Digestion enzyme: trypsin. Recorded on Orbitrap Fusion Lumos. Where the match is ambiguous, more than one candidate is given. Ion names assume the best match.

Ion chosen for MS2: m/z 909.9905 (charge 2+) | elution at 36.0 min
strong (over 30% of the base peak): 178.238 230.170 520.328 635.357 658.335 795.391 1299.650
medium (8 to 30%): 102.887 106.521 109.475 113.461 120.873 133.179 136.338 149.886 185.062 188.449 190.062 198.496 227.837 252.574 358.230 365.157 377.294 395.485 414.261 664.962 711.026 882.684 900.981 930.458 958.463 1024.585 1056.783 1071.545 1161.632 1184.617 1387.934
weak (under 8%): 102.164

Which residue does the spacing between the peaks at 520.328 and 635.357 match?
Gap of 115.029 observed, consistent with residue mass 115.027 for asparagine (N) with deamidation.

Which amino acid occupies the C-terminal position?
Lysine, written K.

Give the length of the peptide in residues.
Residues: 12.

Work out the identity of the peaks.
520.328 y3, 635.357 y4, 1024.585 y7, 1161.632 y8, 358.230 b1, 658.335 b4, 795.391 b5, 958.463 b6, 1071.545 b7, 1184.617 b8, 1299.650 b9, 930.458 a6, 900.981 parent-H2O^2, 230.170 whole tag

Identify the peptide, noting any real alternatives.
(tmt)-QQGDHYILN(deam)GSK(tmt)
Estimated probability: 0.99

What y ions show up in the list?
y3, y4, y7 and y8.